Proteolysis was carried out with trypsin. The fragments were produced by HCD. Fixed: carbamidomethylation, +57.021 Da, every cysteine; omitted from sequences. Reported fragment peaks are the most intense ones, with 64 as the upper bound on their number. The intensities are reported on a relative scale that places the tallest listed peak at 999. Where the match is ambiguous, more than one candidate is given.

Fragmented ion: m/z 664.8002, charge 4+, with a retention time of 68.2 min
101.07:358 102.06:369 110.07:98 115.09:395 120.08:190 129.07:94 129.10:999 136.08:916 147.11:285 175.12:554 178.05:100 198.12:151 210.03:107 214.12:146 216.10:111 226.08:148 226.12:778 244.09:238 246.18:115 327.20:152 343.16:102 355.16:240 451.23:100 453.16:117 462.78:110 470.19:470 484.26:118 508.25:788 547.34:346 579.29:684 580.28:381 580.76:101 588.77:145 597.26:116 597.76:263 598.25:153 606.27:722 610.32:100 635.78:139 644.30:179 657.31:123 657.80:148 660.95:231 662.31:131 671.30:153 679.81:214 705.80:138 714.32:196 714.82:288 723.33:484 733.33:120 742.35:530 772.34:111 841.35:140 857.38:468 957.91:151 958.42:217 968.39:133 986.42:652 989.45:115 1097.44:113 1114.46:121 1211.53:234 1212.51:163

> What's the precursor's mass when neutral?
Result 2655.172 Da; calc: (m/z − 1.00728) × 4.

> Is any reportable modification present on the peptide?
Modifications to report: none.

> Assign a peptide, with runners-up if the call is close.
1. KNEKAEENTDQASPQEDYAGFER (0.99)

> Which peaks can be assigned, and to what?
101.07 is imm Q; 102.06 is imm E; 120.08 is imm F; 129.07 is int. AG; 136.08 is imm Y; 175.12 is y1; 216.10 is int. NT; 226.08 is int. NE-H2O; 226.12 is y3++; 244.09 is int. NE; 355.16 is b3-NH3; 451.23 is y3; 470.19 is int. PQED; 508.25 is y4; 579.29 is y5; 597.26 is y10-H2O++; 597.76 is y10-NH3++; 606.27 is y10++; 635.78 is b11-NH3++; 644.30 is b11++; 671.30 is b12-NH3++; 679.81 is b12++; 714.32 is b13-H2O++; 714.82 is b13-NH3++; 723.33 is b13++; 742.35 is y6; 857.38 is y7; 957.91 is b17++; 986.42 is y8; 1097.44 is y9-NH3; 1211.53 is y10

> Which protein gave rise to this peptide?
Midasin (MDN1, Q9NU22), residues 4526 to 4548.

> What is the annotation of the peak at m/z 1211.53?
m/z 1211.53 = y10; the last 10 residues (PQEDYAGFER), charge 1+.

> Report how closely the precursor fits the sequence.
From the calculated m/z, 664.7994, an error of +1.2 ppm follows.

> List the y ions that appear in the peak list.
y1, y3, y4, y5, y6, y7, y8 and y10.